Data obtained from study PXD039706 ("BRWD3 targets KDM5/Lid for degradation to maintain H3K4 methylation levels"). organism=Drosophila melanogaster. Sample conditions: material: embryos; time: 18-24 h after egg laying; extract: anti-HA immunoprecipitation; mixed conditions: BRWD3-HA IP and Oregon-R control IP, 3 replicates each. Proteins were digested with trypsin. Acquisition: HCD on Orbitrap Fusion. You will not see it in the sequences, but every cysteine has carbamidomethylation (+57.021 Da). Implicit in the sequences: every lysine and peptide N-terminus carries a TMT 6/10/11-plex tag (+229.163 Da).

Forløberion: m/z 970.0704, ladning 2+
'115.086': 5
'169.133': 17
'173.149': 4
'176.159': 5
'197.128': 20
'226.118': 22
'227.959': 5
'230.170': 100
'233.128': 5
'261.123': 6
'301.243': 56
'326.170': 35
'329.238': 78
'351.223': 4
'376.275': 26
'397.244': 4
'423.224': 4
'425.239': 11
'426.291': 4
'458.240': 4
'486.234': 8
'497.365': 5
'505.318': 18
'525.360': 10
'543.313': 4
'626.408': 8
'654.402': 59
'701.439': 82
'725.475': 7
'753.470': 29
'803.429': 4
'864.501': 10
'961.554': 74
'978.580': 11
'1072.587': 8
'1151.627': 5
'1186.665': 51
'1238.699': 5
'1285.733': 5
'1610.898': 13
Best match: VPVEVPQPYPVEK [confident, 99%]
Modifications: only the fixed ones | Precursor error: +1.6 ppm | Matched intensity: 94% | Backbone bonds with an ion: 10 of 12 | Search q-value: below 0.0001 | Protein: RH04334p (Vajk2, Q8SZM2) | Protein positions: 136-148 | Species: Drosophila melanogaster | Precursor neutral mass: 1938.126 Da | Order not fixed by the main ion series: P6-Q7, P10-V11
Fragment annotation: int PV-CO 169.133; int PV 197.128; int PQ 226.118; intact tag 230.170; int PY-CO 233.128; int PY 261.123; a1 301.243; int PVE 326.170; b1 329.238; y1 376.275; int PVEV 425.239; b2 426.291; int PQPY 486.234; a3 497.365; y2 505.318; b3 525.360; a4 626.408; b4 654.402; y4 701.439; a5 725.475; b5 753.470; y5 864.501; y6 961.554; b7 978.580; y7-NH3 1072.587; y8 1186.665; b9 1238.699; y9 1285.733; y12 1610.898